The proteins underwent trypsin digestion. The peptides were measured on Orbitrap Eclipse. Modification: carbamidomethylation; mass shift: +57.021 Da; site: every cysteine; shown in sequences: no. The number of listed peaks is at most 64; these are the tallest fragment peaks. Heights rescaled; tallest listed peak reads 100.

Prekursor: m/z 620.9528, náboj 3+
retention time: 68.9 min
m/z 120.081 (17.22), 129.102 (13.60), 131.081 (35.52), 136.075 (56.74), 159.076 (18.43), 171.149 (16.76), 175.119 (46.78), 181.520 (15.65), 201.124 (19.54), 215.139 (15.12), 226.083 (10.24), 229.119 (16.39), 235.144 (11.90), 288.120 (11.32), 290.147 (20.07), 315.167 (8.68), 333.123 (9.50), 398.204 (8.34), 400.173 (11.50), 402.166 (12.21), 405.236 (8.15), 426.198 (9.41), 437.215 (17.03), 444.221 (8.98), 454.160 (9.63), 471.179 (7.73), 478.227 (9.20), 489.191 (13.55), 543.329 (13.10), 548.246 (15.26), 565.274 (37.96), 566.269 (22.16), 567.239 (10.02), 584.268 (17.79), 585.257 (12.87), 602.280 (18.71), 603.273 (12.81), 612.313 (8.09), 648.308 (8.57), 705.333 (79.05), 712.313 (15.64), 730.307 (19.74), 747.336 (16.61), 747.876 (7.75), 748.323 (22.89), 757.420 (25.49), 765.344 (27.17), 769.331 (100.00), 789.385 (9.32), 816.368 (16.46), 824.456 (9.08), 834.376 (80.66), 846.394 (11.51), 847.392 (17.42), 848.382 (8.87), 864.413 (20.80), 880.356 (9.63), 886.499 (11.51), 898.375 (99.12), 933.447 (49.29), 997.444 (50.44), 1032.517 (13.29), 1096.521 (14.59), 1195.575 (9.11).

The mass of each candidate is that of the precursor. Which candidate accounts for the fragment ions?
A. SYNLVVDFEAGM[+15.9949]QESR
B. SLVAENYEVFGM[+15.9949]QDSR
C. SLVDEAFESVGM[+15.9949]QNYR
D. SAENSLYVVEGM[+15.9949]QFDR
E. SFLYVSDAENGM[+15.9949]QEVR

Option D. Matched b and y ions per candidate: 3 for A, 3 for B, 2 for C, 16 for D and 1 for E.

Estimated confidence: high, 99%
Fragment annotation: y1 (175.119) | y2 (290.147) | y3 (437.215) | y4 (565.274) | y5 (712.313) | y6 (769.331) | y7 (898.375) | y8 (997.444) | y9 (1096.521) | b2 (159.076) | b3 (288.120) | b4 (402.166) | b5 (489.191) | b6 (602.280) | b7 (765.344) | b8 (864.413) | y4-NH3 (548.246) | y5-CH4SO (648.308) | y6-CH4SO (705.333) | y7-CH4SO (834.376) | y7-H2O (880.356) | y8-CH4SO (933.447) | y9-CH4SO (1032.517) | y10-CH4SO (1195.575) | b6-H2O (584.268) | b6-NH3 (585.257) | b7-H2O (747.336) | b7-NH3 (748.323) | b8-H2O (846.394) | b8-NH3 (847.392) | a2 (131.081) | int(SL) (201.124) | int(VE) (229.119) | int(NSL) (315.167) | int(GM[+15.9949]Q) (333.123) | imm(F) (120.081) | imm(Y) (136.075)